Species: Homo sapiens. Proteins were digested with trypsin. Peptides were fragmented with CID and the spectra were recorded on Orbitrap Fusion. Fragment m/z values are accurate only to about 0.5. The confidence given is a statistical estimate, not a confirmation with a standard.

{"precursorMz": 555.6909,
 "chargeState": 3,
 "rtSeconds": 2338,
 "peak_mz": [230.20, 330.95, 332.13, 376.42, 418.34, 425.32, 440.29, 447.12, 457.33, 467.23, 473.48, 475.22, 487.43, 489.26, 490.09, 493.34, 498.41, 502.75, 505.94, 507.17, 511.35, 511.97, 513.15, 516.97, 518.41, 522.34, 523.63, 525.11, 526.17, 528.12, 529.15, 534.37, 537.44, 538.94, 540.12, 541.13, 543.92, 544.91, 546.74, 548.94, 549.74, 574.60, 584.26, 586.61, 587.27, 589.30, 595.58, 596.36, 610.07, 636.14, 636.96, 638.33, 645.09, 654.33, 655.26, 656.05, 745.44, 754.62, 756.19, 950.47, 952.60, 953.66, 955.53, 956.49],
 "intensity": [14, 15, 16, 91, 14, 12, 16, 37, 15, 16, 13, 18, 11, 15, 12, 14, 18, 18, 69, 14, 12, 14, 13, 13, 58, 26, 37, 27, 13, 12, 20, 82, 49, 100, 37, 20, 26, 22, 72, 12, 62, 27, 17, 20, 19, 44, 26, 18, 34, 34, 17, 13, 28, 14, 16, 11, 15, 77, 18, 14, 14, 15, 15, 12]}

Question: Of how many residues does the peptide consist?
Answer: A total of 12 residues.

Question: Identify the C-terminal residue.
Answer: Lysine (K)

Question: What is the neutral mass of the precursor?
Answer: 1664.051 Da, found by subtracting 1.00728 from the m/z and multiplying the difference by 3.

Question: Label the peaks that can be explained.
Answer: y1 = 376.42 | y2 = 447.12 | y3 = 518.41 | y4 = 589.30 | y8²⁺ = 505.94 | b6²⁺ = 425.32 | b8²⁺ = 538.94 | b9²⁺ = 574.60 | b10²⁺ = 610.07 | b2-H2O = 467.23 | y7²⁺ or a2 = 457.33 | p-H2O³⁺ = 549.74

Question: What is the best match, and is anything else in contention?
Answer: [TMT6plex]-RVGLPPGK[Acetyl]AAAK[TMT6plex]
Confidence: near certain
Runners-up: -